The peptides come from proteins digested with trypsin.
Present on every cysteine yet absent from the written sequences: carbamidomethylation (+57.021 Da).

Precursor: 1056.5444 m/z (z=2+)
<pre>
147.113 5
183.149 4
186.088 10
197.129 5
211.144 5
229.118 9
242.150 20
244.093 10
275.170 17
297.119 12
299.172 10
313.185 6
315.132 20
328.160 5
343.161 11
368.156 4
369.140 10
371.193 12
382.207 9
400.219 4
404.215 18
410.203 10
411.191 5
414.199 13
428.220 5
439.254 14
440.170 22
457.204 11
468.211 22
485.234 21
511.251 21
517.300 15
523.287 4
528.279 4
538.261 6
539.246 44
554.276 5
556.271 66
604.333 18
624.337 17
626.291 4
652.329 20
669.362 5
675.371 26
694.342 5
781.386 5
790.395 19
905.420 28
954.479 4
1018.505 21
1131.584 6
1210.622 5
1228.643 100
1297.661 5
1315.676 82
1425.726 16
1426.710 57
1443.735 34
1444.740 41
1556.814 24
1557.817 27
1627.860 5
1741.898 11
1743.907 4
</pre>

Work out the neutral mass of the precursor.
2111.074 Da. Working: subtract the proton mass 1.00728 from the m/z, then multiply by 2.

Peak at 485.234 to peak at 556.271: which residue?
Gap: 71.037 | Match: alanine (A) | Residue mass: 71.037

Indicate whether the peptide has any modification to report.
No, nothing to report.

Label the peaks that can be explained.
147.113: y1 | 275.170: y3 | 404.215: y4 | 517.300: y5 | 604.333: y6 | 675.371: y7 | 790.395: y8 | 905.420: y9 | 1018.505: y10 | 1131.584: y11 | 1228.643: y12 | 1315.676: y13 | 1443.735: y14 | 1556.814: y15 | 1627.860: y16 | 1741.898: y17 | 242.150: b3 | 371.193: b4 | 485.234: b5 | 556.271: b6 | 669.362: b7 | 1210.622: y12-H2O | 1297.661: y13-H2O | 1425.726: y14-H2O | 1426.710: y14-NH3 | 468.211: b5-NH3 | 538.261: b6-H2O | 539.246: b6-NH3 | 652.329: b7-NH3 | 528.279: a6 | 183.149: int PL-CO | 186.088: int NA | 211.144: int PL | 229.118: int VE | 244.093: int EN | 297.119: int ENA-H2O | 299.172: int NAI | 313.185: int AIQ | 315.132: int ENA | 343.161: int VEN | 400.219: int AIQS | 414.199: int AVEN | 439.254: int PLLD | 1444.740: y14 iso1 | 1557.817: y15 iso1

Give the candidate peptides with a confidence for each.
{"AAVENAIQSPLLDDASIEGAK": "almost certain"}

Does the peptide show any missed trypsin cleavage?
Missed cleavages: none.

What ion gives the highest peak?
The ion y12 gives the peak at m/z 1228.643; it corresponds to the last 12 residues (PLLDDASIEGAK), charge 1+.